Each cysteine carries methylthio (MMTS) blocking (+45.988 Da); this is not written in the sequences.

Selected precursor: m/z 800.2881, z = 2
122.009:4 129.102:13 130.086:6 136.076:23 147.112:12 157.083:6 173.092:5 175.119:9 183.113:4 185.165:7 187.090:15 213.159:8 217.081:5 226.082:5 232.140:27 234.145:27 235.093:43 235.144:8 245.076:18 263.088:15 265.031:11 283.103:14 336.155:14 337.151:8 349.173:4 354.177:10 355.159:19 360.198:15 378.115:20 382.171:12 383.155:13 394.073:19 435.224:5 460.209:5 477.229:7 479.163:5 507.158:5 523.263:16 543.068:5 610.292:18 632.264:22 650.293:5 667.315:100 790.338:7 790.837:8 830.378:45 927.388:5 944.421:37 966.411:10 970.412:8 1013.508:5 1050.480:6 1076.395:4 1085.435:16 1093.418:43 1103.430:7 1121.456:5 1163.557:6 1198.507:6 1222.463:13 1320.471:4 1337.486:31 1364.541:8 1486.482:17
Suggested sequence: ICDECNYGSYQGR
Est. probability: 0.99
Mods: only the fixed ones | Chemical formula: C63H94N18O23S4 | Monoisotopic mass: 1598.5622 Da | Precursor error: -0.3 ppm | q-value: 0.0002 | Source protein: PHD finger-like domain-containing protein 5A (PHF5A, Q7RTV0) | Position in protein: 45-57 | Protein's organism: Homo sapiens | Observed mass: 1598.562 Da
Assignments: {"imm(Y)": 136.076, "y1": 175.119, "y2": 232.140, "a2": 235.093, "b2-H2O": 245.076, "b2": 263.088, "int. CD": 265.031, "y3": 360.198, "b3": 378.115, "int. CDE": 394.073, "a4": 479.163, "b4": 507.158, "y4": 523.263, "int. CDEC": 543.068, "y5": 610.292, "y6-NH3": 650.293, "y6": 667.315, "y7": 830.378, "y8-NH3": 927.388, "y8": 944.421, "y9-NH3": 1076.395, "y9": 1093.418, "y10": 1222.463, "y11-NH3": 1320.471, "y11": 1337.486, "y12": 1486.482}

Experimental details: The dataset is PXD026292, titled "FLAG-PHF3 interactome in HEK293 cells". The sample was taken from Homo sapiens. Sample details: strain: HEK293T; material: cells (anti-FLAG immunoprecipitate); time: 48 h after transfection. Digestion protease: trypsin. MS2 spectra: HCD, acquired on Q Exactive.